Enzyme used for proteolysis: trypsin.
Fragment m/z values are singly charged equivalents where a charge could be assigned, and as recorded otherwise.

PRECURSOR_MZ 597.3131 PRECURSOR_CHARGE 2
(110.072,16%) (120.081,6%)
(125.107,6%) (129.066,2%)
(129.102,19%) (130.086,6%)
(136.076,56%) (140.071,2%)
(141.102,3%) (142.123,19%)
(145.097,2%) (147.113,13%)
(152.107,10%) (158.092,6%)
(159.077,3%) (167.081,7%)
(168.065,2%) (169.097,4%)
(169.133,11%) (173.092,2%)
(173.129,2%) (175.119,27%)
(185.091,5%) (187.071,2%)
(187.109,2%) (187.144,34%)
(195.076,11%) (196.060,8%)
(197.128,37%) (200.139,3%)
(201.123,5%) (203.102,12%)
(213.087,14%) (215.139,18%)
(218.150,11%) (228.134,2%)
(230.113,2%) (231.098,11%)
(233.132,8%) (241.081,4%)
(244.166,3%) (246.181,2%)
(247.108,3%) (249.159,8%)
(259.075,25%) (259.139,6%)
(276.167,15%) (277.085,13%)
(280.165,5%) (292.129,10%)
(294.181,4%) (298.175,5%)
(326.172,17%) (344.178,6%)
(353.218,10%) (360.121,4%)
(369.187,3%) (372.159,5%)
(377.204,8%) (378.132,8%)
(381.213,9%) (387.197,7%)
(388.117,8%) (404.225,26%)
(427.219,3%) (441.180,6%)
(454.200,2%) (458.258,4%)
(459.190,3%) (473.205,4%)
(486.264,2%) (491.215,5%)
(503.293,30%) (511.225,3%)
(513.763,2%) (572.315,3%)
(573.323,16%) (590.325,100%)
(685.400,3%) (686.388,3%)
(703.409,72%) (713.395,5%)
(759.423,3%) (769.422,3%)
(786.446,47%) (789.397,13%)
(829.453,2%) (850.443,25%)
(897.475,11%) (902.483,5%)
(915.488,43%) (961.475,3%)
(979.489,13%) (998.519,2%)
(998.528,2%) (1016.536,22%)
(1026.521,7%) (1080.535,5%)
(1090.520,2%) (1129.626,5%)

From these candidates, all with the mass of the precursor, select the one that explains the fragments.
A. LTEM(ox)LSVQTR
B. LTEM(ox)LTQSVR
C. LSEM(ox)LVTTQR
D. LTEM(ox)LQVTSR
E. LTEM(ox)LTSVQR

Candidate A. The b and y ions that match come to 12 for A, 9 for B, 4 for C, 9 for D and 9 for E.

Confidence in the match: almost certain
Peaks accounted for:
| m/z | ion |
|---|---|
| 590.325 | y5 |
| 703.409 | y6 |
| 786.446 | y7-CH4SO |
| 915.488 | y8-CH4SO |
| 197.128 | b2-H2O |
| 187.144 | a2 |
| 503.293 | y4 |
| 175.119 | y1 |
| 404.225 | y3 |
| 850.443 | y7 |
| 259.075 | internal EM(ox)-H2O |
| 1016.536 | y9-CH4SO |
| 215.139 | b2 |
| 326.172 | b3-H2O |
| 276.167 | y2 |
| 213.087 | internal TE-H2O |
| 277.085 | internal EM(ox) |
| 979.489 | y8 |
| 203.102 | internal TE-CO |
| 231.098 | internal TE |
| 378.132 | internal TEM(ox) |
| 387.197 | y3-NH3 |
| 259.139 | y2-NH3 |
| 158.092 | y1-NH3 |
| 344.178 | b3 |
| 201.123 | internal LS |
| 1080.535 | y9 |
| 491.215 | b4 |
| 169.097 | internal SV-H2O |
| 360.121 | internal TEM(ox)-H2O |
| 473.205 | b4-H2O |
| 427.219 | b4-CH4SO |
| 686.388 | y6-NH3 |
| 685.400 | y6-H2O |
| 200.139 | internal VQ-CO |
| 961.475 | y8-H2O |
| 572.315 | y5-H2O |
| 486.264 | y4-NH3 |
| 187.109 | internal SV |
| 228.134 | internal VQ |
| 173.129 | internal LS-CO |
| 230.113 | internal QT |